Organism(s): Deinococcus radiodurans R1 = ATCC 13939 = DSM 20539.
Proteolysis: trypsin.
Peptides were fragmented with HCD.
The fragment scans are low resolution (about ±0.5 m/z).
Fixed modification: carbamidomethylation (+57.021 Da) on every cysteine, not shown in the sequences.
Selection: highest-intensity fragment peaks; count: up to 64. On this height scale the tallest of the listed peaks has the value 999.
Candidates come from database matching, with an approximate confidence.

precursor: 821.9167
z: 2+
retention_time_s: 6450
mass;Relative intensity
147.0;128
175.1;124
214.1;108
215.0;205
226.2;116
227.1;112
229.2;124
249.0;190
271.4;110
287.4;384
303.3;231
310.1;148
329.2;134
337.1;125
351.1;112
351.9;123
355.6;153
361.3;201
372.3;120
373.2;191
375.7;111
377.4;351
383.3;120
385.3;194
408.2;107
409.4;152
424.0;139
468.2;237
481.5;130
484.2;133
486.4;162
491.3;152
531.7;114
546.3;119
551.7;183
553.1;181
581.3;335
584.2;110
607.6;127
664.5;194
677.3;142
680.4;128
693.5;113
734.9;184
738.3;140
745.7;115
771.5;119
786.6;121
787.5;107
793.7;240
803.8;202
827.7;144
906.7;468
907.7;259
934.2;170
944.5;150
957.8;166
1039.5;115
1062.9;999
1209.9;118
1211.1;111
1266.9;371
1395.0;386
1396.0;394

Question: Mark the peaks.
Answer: [(175.1, "y1 +R"), (303.3, "y2 +Q"), (664.5, "y5 +TFL"), (793.7, "y6 +E"), (906.7, "y7 +L"), (1062.9, "y9 +GV"), (1209.9, "y10 +F"), (1266.9, "y11 +G"), (1395.0, "y12 +Q"), (771.5, "y13^2 +M[Oxidation]"), (249.0, "b2 +TM[Oxidation]"), (377.4, "b3 +Q"), (581.3, "b5 +GF"), (907.7, "y7 iso1"), (1396.0, "y12 iso1")]

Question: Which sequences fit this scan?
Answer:
* TM[Oxidation]QGFGVLETFLQR	confident